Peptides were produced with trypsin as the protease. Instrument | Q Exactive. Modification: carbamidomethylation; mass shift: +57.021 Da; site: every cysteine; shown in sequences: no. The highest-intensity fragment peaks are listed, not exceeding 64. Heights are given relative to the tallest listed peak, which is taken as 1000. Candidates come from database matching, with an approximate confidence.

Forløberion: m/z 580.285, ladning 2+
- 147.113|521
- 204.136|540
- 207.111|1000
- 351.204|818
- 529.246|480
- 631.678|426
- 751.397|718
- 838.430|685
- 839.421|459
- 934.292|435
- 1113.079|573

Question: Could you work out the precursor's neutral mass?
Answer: Neutral mass: 1158.555 Da; formula: (m/z − 1.00728) × 2.

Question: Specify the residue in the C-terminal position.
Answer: That is lysine (K).

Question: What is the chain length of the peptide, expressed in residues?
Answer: A total of 11 residues.

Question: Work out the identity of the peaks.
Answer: y1 at 147.113, y2 at 204.136, y3 at 351.204, y7 at 751.397, y8 at 838.430

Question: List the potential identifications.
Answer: SSFSGTEIFGK (prob. 0.99)

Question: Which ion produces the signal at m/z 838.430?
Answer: m/z 838.430 is y8: the last 8 residues (SGTEIFGK), charge 1+.

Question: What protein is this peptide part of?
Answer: D-3-phosphoglycerate dehydrogenase (serA, P9WNX3), residues 132 to 142.